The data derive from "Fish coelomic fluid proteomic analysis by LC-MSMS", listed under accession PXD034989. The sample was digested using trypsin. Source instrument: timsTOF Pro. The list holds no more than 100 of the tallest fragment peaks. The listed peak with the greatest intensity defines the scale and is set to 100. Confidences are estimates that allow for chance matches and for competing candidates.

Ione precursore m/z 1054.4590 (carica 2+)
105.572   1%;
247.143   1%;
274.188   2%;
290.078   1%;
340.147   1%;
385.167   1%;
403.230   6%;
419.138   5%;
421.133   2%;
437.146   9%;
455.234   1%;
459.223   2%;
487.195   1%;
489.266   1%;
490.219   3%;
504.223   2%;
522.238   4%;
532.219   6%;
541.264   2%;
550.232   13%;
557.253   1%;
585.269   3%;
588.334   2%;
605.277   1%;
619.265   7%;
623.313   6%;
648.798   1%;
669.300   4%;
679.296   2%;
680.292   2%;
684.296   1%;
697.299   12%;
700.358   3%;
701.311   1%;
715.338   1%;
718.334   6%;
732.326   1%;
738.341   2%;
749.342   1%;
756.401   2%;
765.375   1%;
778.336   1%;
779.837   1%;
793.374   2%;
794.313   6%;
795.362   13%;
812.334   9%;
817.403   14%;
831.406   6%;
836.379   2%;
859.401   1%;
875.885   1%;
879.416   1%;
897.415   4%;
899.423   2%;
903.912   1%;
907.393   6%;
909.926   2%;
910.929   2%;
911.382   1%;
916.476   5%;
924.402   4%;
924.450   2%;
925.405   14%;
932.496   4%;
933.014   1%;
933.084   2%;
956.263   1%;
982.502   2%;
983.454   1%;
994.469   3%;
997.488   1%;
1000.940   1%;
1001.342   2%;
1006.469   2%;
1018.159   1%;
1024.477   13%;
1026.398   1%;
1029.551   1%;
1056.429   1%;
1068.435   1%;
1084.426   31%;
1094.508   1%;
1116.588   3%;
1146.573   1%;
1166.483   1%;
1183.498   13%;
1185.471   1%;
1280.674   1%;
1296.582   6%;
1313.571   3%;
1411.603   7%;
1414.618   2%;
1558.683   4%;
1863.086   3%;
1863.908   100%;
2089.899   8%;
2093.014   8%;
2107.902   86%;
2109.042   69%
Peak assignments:
274.188 y2
403.230 y3
623.313 y5
738.341 y6
795.362 y7
924.402 y8
1084.426 y9
1183.498 y10
1296.582 y11
648.798 y11++
1411.603 y12
1558.683 y13
779.837 y13++
836.379 y14++
909.926 y15++
290.078 b2
437.146 b3
550.232 b4
697.299 b5
812.334 b6
925.405 b7
1024.477 b8
1313.571 b10
778.336 y7-NH3
419.138 b3-H2O
532.219 b4-H2O
679.296 b5-H2O
794.313 b6-H2O
907.393 b7-H2O
1006.469 b8-H2O
1166.483 b9-H2O
522.238 a4
669.300 a5
897.415 a7
2107.902 prec
489.266 LFDL internal
First choice: EC[Carbamidomethyl]FLFDLVC[Carbamidomethyl]EGDGYEVR
Est. probability: 99%
Not ruled out: nothing close
Precursor mass error: +0.4 ppm
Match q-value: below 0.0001
Protein match: Heme-binding protein 1 (LOC113095430, A0A6P6P6U7)
Location: 35-51
Stretches of unproven order: E1-C2, G13-Y14, V16-R17